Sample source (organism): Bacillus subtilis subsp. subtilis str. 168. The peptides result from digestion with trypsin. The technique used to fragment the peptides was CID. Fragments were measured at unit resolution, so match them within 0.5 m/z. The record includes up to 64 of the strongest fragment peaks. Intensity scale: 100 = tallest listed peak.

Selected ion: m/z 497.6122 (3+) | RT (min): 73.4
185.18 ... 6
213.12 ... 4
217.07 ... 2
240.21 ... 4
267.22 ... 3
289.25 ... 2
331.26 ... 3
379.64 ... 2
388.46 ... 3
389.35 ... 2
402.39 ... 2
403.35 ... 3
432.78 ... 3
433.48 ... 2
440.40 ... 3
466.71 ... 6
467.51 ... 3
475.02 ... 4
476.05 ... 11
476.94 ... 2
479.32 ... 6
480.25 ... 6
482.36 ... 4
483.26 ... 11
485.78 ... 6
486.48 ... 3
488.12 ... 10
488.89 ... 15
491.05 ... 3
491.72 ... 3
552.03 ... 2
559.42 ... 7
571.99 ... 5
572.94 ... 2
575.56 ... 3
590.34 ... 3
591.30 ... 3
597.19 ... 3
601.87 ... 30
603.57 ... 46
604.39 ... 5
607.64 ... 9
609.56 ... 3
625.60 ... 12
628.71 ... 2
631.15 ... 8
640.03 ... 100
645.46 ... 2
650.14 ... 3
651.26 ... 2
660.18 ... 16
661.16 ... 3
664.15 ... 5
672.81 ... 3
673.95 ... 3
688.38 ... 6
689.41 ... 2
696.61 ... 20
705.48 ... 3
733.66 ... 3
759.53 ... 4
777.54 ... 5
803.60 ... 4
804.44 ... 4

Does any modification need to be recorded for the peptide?
Modifications to report: none.

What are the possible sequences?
{"VIERFSAEGIIEK": "99%"}

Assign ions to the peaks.
640.03 y11++, 696.61 y12++, 631.15 y11-H2O++ or y11-NH3++, 559.42 y5+, 688.38 y6+, 185.18 a2+, 213.12 b2+, 759.53 y7+, 689.41 y6+ M+1, 645.46 b5+